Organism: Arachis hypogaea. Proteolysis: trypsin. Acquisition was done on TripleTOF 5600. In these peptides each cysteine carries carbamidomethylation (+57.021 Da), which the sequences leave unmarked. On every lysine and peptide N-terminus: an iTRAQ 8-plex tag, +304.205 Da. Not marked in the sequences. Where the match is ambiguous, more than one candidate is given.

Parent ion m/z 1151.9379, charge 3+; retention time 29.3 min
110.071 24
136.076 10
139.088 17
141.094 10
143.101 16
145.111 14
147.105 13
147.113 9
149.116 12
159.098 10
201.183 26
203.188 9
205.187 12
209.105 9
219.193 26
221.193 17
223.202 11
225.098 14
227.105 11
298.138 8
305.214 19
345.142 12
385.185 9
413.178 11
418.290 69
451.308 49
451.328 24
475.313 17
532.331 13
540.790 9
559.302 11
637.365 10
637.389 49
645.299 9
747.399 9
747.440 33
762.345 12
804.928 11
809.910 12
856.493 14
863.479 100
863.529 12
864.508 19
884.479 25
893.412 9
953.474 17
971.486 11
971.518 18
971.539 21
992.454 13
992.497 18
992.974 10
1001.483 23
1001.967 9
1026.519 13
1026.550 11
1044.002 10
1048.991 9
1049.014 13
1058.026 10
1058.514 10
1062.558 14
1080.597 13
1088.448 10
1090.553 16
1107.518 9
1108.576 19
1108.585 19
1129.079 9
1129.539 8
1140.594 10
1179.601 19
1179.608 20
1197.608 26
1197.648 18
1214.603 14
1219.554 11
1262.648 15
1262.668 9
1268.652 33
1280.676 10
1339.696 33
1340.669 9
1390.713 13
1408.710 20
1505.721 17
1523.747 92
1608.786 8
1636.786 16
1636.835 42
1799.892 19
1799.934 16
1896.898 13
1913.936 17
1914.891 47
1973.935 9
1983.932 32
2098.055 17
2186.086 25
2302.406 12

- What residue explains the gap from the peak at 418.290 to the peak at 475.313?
  The gap amounts to 57.023; the matching residue is glycine (G) at residue mass 57.021.

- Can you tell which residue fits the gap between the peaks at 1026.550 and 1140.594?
  The residue mass of asparagine (N) is 114.043, which matches the gap of 114.044.

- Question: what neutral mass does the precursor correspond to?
  3452.792 Da, found by subtracting 1.00728 from the m/z and multiplying the difference by 3.

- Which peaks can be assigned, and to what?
  imm. H: 110.071
imm. Y: 136.076
internal-HS: 225.098
whole tag: 305.214
internal-TQD: 345.142
internal-PEW: 413.178
b1: 418.290
b2: 475.313
b3: 532.331
y2: 637.389
b5: 747.440
b13-H2O++: 809.910
a6: 856.493
y4: 863.479
b6: 884.479
b7: 971.518
b16-H2O++: 992.497
b16-NH3++: 992.974
b16++: 1001.483
y5: 1026.550
b17-H2O++: 1049.014
b17++: 1058.026
b8-H2O: 1090.553
b8: 1108.576
b19++: 1129.079
y17-NH3++: 1129.539
y6: 1140.594
b9: 1179.608
y7: 1197.608
b21++: 1214.603
b10-H2O: 1262.648
y8: 1268.652
b10: 1280.676
y9: 1339.696
b11-H2O: 1390.713
b11: 1408.710
b12-H2O: 1505.721
b12: 1523.747
b13: 1636.835
b14: 1799.892
b15-H2O: 1896.898
y14-NH3: 1913.936
b15: 1914.891
b16-H2O: 1983.932
b17-NH3: 2098.055
b18: 2186.086

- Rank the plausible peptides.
  IGGTNHSHATQDLYDSIAAGNYPEWK
Estimated probability: 99%
Alternatives: none in contention

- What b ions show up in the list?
  b1, b2, b3, b5, b6, b7, b8, b9, b10, b11, b12, b13, b14, b15, b16, b17, b18, b19 and b21.

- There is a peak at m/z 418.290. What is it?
  m/z 418.290 corresponds to b1, i.e. the first residue (I), charge 1+.

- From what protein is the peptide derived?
  Catalase (Ahy_A08g037744, A0A445BRP0), residues 243 to 268.